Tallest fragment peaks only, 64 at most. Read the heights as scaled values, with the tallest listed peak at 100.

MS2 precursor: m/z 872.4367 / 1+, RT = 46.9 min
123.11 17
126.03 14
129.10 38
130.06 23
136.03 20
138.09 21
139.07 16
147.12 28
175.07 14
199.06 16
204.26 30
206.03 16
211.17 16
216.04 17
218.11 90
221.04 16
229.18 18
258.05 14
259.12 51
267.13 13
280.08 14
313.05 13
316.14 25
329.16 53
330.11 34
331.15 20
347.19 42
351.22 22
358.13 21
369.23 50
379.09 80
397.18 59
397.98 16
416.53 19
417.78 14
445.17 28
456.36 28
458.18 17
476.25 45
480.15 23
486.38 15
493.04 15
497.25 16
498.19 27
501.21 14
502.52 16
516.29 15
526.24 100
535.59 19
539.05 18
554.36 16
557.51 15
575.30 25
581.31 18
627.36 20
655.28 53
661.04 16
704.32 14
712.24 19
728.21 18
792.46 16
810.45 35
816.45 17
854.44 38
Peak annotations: 129.10 y1-18; 147.12 y1; 211.17 b2; 218.11 y2; 329.16 y3-18; 347.19 y3; 369.23 a4; 379.09 b4-18; 397.18 b4; 397.98 b4 M+1; 458.18 y4-18; 476.25 y4; 526.24 b5; 575.30 y5; 655.28 b6; 854.44 precursor-18
Ranking:
* [Gln->pyro-Glu]-QVSVEEAK - 0.99
PTMs: cyclisation to pyroglutamate on the N-terminus | Chemical formula: C37H61N9O15 | Calculated mass: 871.4287 Da | Precursor mass error: +0.8 ppm | Matched intensity: 44% | Bonds covered: 6 of 7 | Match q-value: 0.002 | Protein match: Ras-related protein Ral-A (RALA, P11233) | Position in protein: 136-143 | Protein's organism: Homo sapiens | Measured neutral mass: 871.429 Da | Stretches of unproven order: Q1-V2

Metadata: The sample analysed here came from Homo sapiens. The study asks how human cancer cells keep translating proteins across tryptophan codons when interferon-gamma induces tryptophan depletion. These runs are anti-V5 immunoprecipitations of a V5-ATF4(1-63)-tGFP +1 frameshift reporter from mock-treated or interferon-gamma-treated melanoma cells. They were searched for frameshift, bypass and codon-reassignment peptides at tryptophan 93. Sample details: material: cells; treatment: mock; extract: anti-V5 immunoprecipitation, in-gel tryptic digest; method: nanoLC-MS/MS, Orbitrap Fusion. Cleavage enzyme: trypsin. Fragmented using HCD. Expect fragment mass errors of up to 0.5 m/z.